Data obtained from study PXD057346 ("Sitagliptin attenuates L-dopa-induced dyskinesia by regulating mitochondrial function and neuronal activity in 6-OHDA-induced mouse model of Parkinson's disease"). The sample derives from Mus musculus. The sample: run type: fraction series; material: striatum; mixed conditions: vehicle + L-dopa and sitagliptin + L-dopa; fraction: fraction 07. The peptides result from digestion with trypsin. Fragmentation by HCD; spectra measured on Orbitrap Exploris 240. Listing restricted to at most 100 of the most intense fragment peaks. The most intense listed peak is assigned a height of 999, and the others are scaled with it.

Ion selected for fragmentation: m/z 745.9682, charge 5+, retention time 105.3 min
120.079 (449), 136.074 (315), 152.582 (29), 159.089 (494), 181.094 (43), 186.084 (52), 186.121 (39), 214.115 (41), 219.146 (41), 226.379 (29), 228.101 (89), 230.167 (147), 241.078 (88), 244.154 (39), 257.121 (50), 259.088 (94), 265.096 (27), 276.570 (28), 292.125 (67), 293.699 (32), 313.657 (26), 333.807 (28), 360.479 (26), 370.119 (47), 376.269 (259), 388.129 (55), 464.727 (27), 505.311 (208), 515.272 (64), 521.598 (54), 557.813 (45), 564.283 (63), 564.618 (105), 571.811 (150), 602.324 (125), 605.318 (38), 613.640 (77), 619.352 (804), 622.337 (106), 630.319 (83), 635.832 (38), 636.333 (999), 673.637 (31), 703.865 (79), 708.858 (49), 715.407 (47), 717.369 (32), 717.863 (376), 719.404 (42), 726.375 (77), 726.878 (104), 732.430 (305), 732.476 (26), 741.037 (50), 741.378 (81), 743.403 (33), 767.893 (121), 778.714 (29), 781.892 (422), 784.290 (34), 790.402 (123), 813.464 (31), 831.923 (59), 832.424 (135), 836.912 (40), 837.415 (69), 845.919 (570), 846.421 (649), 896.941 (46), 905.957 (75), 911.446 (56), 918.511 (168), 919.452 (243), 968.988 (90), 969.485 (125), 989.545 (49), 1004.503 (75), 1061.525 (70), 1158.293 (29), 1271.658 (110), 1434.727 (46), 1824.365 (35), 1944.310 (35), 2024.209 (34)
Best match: [TMT6plex]-GQRLEESLEYQQFVANVEEEEAWINEK[TMT6plex], probability 99%
Formula: C159[13C]8H255N39[15N]2O55 | Theoretical neutral mass: 3724.8626 Da | Share of listed intensity explained: 77% | Measured neutral mass: 3724.805 Da | Stretches of unproven order: G1-E5, E6-S7, V17-E21
Peak identities: 376.269 -> y1; 505.311 -> y2; 619.352 -> y3; 732.430 -> y4; 918.511 -> y5; 989.545 -> y6; 813.464 -> b5; 515.272 -> b7++; 571.811 -> b8++; 1271.658 -> b9; 636.333 -> b9++; 1434.727 -> b10; 717.863 -> b10++; 781.892 -> b11++; 845.919 -> b12++; 919.452 -> b13++; 968.988 -> b14++; 1004.503 -> b15++; 1061.525 -> b16++; 244.154 -> y2-H2O++; 602.324 -> y3-NH3; 715.407 -> y4-NH3; 708.858 -> b10-H2O++; 836.912 -> b12-H2O++; 186.084 -> internal AN; 186.121 -> internal NV-CO; 214.115 -> internal NV; 241.078 -> internal EE-H2O; 257.121 -> internal QQ; 259.088 -> internal EE; 292.125 -> internal YQ; 370.119 -> internal EEE-H2O; 388.129 -> internal EEE; 120.079 -> imm. F; 136.074 -> imm. Y; 159.089 -> imm. W; 230.167 -> tag ion; 837.415 -> b12-H2O++ M+1; 846.421 -> b12++ M+1; 969.485 -> b14++ M+1